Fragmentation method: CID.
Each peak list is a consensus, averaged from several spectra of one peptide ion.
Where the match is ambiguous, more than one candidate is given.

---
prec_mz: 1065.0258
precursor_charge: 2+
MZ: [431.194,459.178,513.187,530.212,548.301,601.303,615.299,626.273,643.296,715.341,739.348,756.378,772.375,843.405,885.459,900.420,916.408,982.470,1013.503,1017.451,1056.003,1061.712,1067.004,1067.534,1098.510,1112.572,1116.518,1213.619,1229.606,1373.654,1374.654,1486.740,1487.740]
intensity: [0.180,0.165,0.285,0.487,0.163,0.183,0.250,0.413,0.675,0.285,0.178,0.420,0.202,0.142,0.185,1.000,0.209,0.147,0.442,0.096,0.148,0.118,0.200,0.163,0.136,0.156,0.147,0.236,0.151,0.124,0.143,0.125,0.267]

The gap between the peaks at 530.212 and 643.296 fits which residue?
Here the gap is 113.084, a match for leucine or isoleucine (L/I) with its residue mass of 113.084.

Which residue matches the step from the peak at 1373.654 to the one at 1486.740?
The gap equals 113.086 and corresponds to leucine or isoleucine (L/I), which has a residue mass of 113.084.

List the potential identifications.
ANASDAILC(cam)TVLGQNAVHGAF
Conf.: 0.99
Other possibilities: nothing close

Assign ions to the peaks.
y(4) = 431.194 | b(5) = 459.178 | b(6)-NH3 = 513.187 | b(6) = 530.212 | y(6) = 601.303 | a(7) = 615.299 | b(7)-NH3 = 626.273 | b(7) = 643.296 | y(7) = 715.341 | b(8)-NH3 = 739.348 | b(8) = 756.378 | y(8) = 843.405 | y(9) = 900.420 | b(9) = 916.408 | b(20)²⁺ = 982.470 | y(10) = 1013.503 | b(10) = 1017.451 | precursor-H2O²⁺ = 1056.003 | b(11)-H2O = 1098.510 | y(11) = 1112.572 | b(11) = 1116.518 | y(12) = 1213.619 | b(12) = 1229.606 | y(13) = 1373.654 | y(13) 13C = 1374.654 | y(14) = 1486.740

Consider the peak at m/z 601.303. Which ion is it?
m/z 601.303 represents y(6), namely the last 6 residues (AVHGAF), charge 1+.

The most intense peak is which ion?
The peak at m/z 900.420 is assigned to y(9), which represents the last 9 residues (GQNAVHGAF), charge 1+.